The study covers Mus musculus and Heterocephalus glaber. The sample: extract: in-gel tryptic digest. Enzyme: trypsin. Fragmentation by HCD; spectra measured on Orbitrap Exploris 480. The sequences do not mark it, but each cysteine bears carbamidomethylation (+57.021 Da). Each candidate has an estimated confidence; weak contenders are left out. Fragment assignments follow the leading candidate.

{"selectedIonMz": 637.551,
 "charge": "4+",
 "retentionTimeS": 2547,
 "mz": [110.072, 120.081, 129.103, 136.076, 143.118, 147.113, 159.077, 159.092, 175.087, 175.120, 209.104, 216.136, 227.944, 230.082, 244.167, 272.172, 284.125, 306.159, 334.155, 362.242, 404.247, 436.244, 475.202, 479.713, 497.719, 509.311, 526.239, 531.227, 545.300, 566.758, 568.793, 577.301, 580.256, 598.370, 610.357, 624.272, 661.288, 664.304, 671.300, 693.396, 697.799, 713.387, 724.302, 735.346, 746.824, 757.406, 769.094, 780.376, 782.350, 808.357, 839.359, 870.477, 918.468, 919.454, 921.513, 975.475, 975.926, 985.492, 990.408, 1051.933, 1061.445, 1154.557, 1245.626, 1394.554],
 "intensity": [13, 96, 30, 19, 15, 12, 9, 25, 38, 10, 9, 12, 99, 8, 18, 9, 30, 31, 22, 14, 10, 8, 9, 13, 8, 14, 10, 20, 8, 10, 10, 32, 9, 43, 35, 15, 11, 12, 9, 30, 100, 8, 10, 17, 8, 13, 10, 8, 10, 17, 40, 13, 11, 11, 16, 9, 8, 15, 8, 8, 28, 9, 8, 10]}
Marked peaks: y1 +K = 147.113, y3 +SK = 362.242, y4 +F = 509.311, y5 +T = 610.357, y7 +LM[+15.9949] = 870.477, y8 +D = 985.492, y10^2+ +PA = 577.301, b2 +FW = 334.155, b5 +AHE = 671.300, b6 +H = 808.357, b7^2+ +W = 497.719, b8^2+ +G = 526.239, b11^2+ +LDD = 697.799, b14^2+ +PAD = 839.359, y1-H2O = 129.103, y6-CH4SO = 693.396, y10-CH4SO^2+ = 545.300, y10-NH3^2+ = 568.793, a2 = 306.159, internal AH = 209.104, internal SK = 216.136, internal DPA = 284.125, internal AHEH = 475.202, Imm-H = 110.072, Imm-F = 120.081, Imm-W = 159.092
Sequence: FWAHEHWGLDDPADLM[+15.9949]TFSKK [99%]
Mods: oxidation on M16
Molecular formula: C118H163N29O33S
Monoisotopic mass: 2546.1689 Da
Cleavages seen: 12 of 20
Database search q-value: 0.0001
Order not fixed by the main ion series: F1-W2, A3-E5, L9-D11, P12-A13, L15-M16, S19-K20